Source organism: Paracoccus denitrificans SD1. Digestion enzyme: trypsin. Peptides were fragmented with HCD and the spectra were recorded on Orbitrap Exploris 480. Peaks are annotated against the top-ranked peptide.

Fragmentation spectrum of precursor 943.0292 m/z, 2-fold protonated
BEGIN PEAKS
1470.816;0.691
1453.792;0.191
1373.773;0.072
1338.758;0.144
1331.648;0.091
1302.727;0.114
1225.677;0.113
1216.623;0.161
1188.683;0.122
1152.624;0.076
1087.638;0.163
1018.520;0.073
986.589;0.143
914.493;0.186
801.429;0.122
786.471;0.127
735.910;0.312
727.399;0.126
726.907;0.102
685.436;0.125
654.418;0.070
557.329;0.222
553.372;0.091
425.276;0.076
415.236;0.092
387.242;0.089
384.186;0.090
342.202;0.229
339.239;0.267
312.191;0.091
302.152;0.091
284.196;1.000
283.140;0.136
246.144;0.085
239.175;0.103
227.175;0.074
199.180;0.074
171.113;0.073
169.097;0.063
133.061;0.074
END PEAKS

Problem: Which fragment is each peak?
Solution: 284.196 is b3, 1470.816 is y14, 735.910 is y14(2+), 342.202 is y3-NH3, 557.329 is y5, 1453.792 is y14-NH3, 1087.638 is y10, 986.589 is y9, 283.140 is internal-PAN, 786.471 is y7, 727.399 is y14-NH3(2+), 1188.683 is y11, 801.429 is y15(2+), 1302.727 is y12, 726.907 is y14-H2O(2+), 415.236 is b4, 302.152 is internal-GLM, 312.191 is internal-PTL, 384.186 is internal-PANT, 387.242 is a4, 246.144 is y2, 425.276 is internal-PTLI, 133.061 is y1, 227.175 is internal-LI, 199.180 is internal-LI-CO, 171.113 is b2, 1373.773 is y13, 169.097 is internal-PA

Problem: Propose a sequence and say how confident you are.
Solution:
* LGLMPANTTSLTKPTLIN: 0.99

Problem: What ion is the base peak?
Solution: The annotation at m/z 284.196 is b3, which stands for the first 3 residues (LGL), charge 1+.

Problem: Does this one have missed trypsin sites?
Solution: No site was missed.

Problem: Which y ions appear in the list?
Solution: y1, y2, y5, y7, y9, y10, y11, y12, y13, y14 and y15.

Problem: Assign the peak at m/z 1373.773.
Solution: The annotation at m/z 1373.773 is y13, which stands for the last 13 residues (ANTTSLTKPTLIN), charge 1+.